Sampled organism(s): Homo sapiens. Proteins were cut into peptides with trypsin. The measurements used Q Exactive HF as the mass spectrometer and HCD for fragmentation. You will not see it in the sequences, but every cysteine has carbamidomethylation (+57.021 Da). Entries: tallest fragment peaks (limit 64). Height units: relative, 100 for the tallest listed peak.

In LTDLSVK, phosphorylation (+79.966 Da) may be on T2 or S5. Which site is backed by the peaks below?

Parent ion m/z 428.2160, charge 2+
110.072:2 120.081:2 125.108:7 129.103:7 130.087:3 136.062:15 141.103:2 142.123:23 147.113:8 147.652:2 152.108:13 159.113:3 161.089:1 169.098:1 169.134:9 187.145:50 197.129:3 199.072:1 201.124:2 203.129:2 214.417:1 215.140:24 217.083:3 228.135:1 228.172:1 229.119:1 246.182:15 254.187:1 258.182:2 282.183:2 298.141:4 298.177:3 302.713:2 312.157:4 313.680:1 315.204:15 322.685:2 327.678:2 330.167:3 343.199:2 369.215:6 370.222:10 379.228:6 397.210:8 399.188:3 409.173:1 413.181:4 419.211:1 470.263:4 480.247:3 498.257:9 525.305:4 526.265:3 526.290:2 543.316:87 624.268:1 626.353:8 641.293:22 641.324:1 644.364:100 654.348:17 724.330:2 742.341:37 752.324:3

The modification is on S5: LTDLS[Phospho]VK. The observation of b3 at 330.167, y3 at 413.181 and y5 at 641.293 is consistent with S5 and inconsistent with T2.

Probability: 0.99
Peak assignments: y1 = 147.11, y2 = 246.18, y3 = 413.18, y4 = 526.27, y5 = 641.29, y6 = 742.34, b2 = 215.14, b3 = 330.17, y1-H2O = 129.10, y1-NH3 = 130.09, y2-H2O = 228.17, y3-H3PO4 = 315.20, y5-H3PO4 = 543.32, y5-NH3 = 624.27, y6-H3PO4 = 644.36, y6-H2O = 724.33, y6-H3PO4 2+ = 322.69, b2-H2O = 197.13, b3-H2O = 312.16, a2 = 187.15, p-H3PO4 2+ = 379.23, p-H2O 2+ = 419.21, int. TD-H2O = 199.07, int. DL-CO = 201.12, int. TD = 217.08, int. DL = 229.12